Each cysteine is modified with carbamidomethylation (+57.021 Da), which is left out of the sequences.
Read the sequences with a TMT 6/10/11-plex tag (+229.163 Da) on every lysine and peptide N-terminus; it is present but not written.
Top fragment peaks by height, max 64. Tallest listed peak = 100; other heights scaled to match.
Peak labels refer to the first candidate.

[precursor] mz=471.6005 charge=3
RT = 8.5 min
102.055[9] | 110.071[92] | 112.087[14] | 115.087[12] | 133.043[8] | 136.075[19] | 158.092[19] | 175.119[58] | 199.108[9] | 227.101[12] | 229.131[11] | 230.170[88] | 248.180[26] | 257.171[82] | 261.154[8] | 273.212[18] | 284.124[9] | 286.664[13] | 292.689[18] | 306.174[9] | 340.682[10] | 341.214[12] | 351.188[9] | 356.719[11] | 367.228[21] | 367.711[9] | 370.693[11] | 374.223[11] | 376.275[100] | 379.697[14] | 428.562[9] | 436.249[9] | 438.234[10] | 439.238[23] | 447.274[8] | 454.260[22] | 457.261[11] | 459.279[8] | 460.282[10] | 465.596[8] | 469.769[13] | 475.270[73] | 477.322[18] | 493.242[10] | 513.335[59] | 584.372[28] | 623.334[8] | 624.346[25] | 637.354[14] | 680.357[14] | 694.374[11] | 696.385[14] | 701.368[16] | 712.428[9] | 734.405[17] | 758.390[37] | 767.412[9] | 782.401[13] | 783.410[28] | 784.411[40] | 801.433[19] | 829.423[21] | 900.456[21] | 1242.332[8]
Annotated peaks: 376.28 = y1 +K; 513.34 = y2 +H; 257.17 = y2²⁺; 584.37 = y3 +A; 292.69 = y3²⁺; 712.43 = y5 +GA; 356.72 = y5²⁺; 469.77 = y7²⁺ +PE; 374.22 = b2 +GS; 475.27 = b3 +T; 701.37 = b5 +PE; 758.39 = b6 +G; 829.42 = b7 +A; 900.46 = b8 +A; 457.26 = b3-H2O; 447.27 = a3; 801.43 = a7; 465.60 = prec-H2O³⁺; 199.11 = int. TP; 227.10 = int. PE; 284.12 = int. PEG; 102.06 = immonium E; 110.07 = immonium H; 230.17 = cleaved tag
Possible identities:
1) GSTPEGAAHK: 99%
Mods: only the fixed ones; Elemental formula: C55[13C]8H103N15[15N]2O19; Theoretical neutral mass: 1411.7825 Da; Error: -2.0 ppm; Matched intensity: 55%; Bonds covered: 7 of 9; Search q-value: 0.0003; Source protein: Protein transport protein Sec31A (SEC31B, A0A8V0ZFZ7); Order not shown by the fragments: G1-S2, P4-E5

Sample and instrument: In terms of species, the sample is from Gallus gallus. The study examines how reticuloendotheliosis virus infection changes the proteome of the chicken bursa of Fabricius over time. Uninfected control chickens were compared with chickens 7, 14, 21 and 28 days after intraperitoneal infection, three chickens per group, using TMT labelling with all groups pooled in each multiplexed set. Bursa ground in liquid nitrogen, TCA/acetone precipitation, SDS lysis, trypsin digestion, TMT labelling and pooling, high-pH reversed-phase fractionation into 6 fractions; nanoLC (EASY-nLC 1000) Q Exactive Plus DDA. The sample: strain: specific-pathogen-free chicken; material: bursa of Fabricius; fraction: 8. Enzymatic digestion was performed using trypsin. Spectra were recorded on Q Exactive Plus using HCD fragmentation.